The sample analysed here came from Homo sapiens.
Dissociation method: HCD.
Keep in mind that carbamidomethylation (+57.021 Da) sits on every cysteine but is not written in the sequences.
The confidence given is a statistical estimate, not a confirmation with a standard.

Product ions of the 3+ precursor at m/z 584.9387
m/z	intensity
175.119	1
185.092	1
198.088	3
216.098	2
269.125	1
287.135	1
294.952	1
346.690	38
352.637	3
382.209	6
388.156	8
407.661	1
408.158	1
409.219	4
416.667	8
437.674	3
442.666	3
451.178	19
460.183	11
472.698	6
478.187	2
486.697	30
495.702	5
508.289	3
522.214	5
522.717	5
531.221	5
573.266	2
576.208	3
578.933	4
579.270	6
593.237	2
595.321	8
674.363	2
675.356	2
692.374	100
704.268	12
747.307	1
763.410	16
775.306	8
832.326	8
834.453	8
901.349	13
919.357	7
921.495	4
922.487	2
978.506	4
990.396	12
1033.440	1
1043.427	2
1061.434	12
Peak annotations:
ion	m/z
y(1)+	175.119
y(3)+	409.219
y(4)+	508.289
y(5)+	595.321
y(6)+	692.374
y(6)++	346.690
y(7)+	763.410
y(7)++	382.209
y(8)+	834.453
y(10)+	978.506
b(5)+	704.268
b(5)++	352.637
b(6)+	775.306
b(6)++	388.156
b(7)+	832.326
b(7)++	416.667
b(8)+	919.357
b(8)++	460.183
b(9)+	990.396
b(9)++	495.702
b(10)+	1061.434
b(10)++	531.221
y(6)-H2O+	674.363
b(2)-NH3+	269.125
b(7)-H2O++	407.661
b(7)-NH3++	408.158
b(8)-H2O+	901.349
b(8)-H2O++	451.178
b(9)-H2O++	486.697
b(10)-H2O+	1043.427
b(10)-H2O++	522.214
a(6)+	747.307
a(10)+	1033.440
parent-H2O+++	578.933
internal-PS	185.092
internal-AGS-H2O	198.088
internal-AGS	216.098
internal-AGSA	287.135
b(10)-H2O++ M+1	522.717
parent-H2O+++ M+1	579.270
Proposed peptides:
  RECEQ[Deamidated]AGSAAPSVFSR	99%
Mods: deamidation on Q5; Formula: C71H113N23O27S; Calculated monoisotopic mass: 1751.7897 Da; Mass error: +2.6 ppm; Explained intensity: 93%; Bond coverage: 10 of 15; Order taken from the database: R1-Q5, F14-S15